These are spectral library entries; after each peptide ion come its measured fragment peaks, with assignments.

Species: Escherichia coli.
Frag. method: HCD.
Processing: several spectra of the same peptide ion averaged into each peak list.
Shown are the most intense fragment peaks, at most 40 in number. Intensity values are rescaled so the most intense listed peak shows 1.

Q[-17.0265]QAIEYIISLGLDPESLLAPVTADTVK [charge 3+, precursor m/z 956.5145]
    {120.0813, 0.13}
    {129.1027, 0.13} <y1-H2O>
    {136.0762, 0.14} <imm Y>
    {147.1132, 0.09} <y1>
    {157.1339, 0.08}
    {169.1341, 0.08}
    {173.1289, 0.08}
    {175.1194, 0.12}
    {199.1809, 0.08}
    {227.1034, 0.18} <int PE>
    {229.1189, 0.09} <int LD>
    {240.0985, 0.13} <b2>
    {243.1346, 0.16} <int IE>
    {258.1455, 0.09} <y5-H2O^2+>
    {286.1404, 0.11} <int GLD>
    {296.1248, 0.09} <int PES-H2O>
    {302.8068, 0.12}
    {311.1358, 0.58} <b3>
    {314.1357, 0.14} <int PES>
    {314.1714, 0.13} <int AIE>
    {375.1342, 0.08}
    {396.2251, 0.44} <a4>
    {399.2249, 0.13} <int LGLD>
    {415.7353, 0.08} <y8^2+>
    {424.2200, 0.70} <b4>
    {427.2201, 0.09} <int PESL>
    {484.2417, 0.10} <int PVTAD>
    {486.2567, 0.10}
    {540.3039, 0.08} <int PESLL>
    {553.2630, 0.80} <b5>
    {634.3426, 0.17} <y6>
    {716.3265, 0.61} <b6>
    {720.9030, 0.08} <y14^2+>
    {829.4101, 0.33} <b7>
    {830.4675, 1.00} <y8>
    {901.5010, 0.62} <y9>
    {1014.5863, 0.40} <y10>
    {1127.6708, 0.08} <y11>
    {1214.7025, 0.13} <y12>
    {1440.8005, 0.25} <y14>
ID confidence: near certain, 99%

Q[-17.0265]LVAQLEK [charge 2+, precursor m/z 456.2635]
    {70.0659, 0.20}
    {72.0816, 1.00} <imm V>
    {74.0608, 0.04}
    {84.0451, 0.05} <a1>
    {84.0815, 0.07} <imm K-NH3>
    {86.0971, 0.53} <imm L/I>
    {101.0714, 0.06} <imm Q>
    {104.0534, 0.06}
    {110.0717, 0.08}
    {120.0811, 0.19}
    {129.1025, 0.16} <y1-H2O>
    {130.0865, 0.10} <y1-NH3>
    {136.0758, 0.08}
    {143.1180, 0.09} <int VA-CO>
    {147.1129, 0.20} <y1>
    {171.1130, 0.07} <int VA>
    {175.1191, 0.09}
    {177.1024, 0.04}
    {197.1286, 0.23} <a2>
    {200.1031, 0.13} <int AQ>
    {201.1236, 0.05}
    {215.1392, 0.04}
    {225.1235, 0.06} <b2>
    {227.1756, 0.07}
    {230.1138, 0.57}
    {242.1501, 0.05} <int QL>
    {258.1450, 0.09} <y2-H2O>
    {276.1555, 0.10} <y2>
    {296.1970, 0.08} <a3>
    {299.1716, 0.04} <int VAQ>
    {313.1872, 0.05} <int AQL>
    {324.1920, 0.15} <b3>
    {389.2398, 0.17} <y3>
    {395.2298, 0.04} <b4>
    {499.2881, 0.05} <y4-H2O>
    {500.2723, 0.08} <y4-NH3>
    {517.2990, 0.11} <y4>
    {553.2997, 0.06}
    {588.3358, 0.40} <y5>
    {687.4043, 0.08} <y6>
ID confidence: near certain, 99%

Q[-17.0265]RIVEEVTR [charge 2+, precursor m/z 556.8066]
    {84.0453, 0.10} <a1>
    {84.0817, 0.19}
    {86.0974, 0.76} <imm L/I>
    {101.0717, 0.15}
    {102.0556, 0.08} <imm E>
    {110.0720, 0.17}
    {120.0814, 1.00}
    {129.1029, 0.50}
    {136.0762, 0.16}
    {147.1133, 0.13}
    {173.1292, 0.11}
    {175.1197, 0.25} <y1>
    {185.1655, 0.08}
    {187.1084, 0.11}
    {203.1033, 0.11}
    {215.1397, 0.19}
    {217.1364, 0.12}
    {219.1501, 0.63}
    {226.1193, 0.08}
    {230.1146, 0.08}
    {243.1344, 0.08}
    {244.1301, 0.08} <y4-NH3^2+>
    {245.1120, 0.13}
    {247.1448, 0.10}
    {258.1450, 0.09}
    {268.1406, 0.13} <b2>
    {275.1722, 0.09}
    {283.1774, 0.12}
    {316.1144, 0.10}
    {328.1955, 0.92}
    {341.2197, 0.08}
    {369.1780, 0.25}
    {386.2043, 0.08}
    {415.2315, 0.23}
    {507.2706, 0.24}
    {622.3212, 0.09}
    {633.3227, 0.09} <y5>
    {738.3788, 0.09} <b6>
    {845.4762, 0.11} <y7>
    {866.3910, 0.29}
ID confidence: near certain, 99%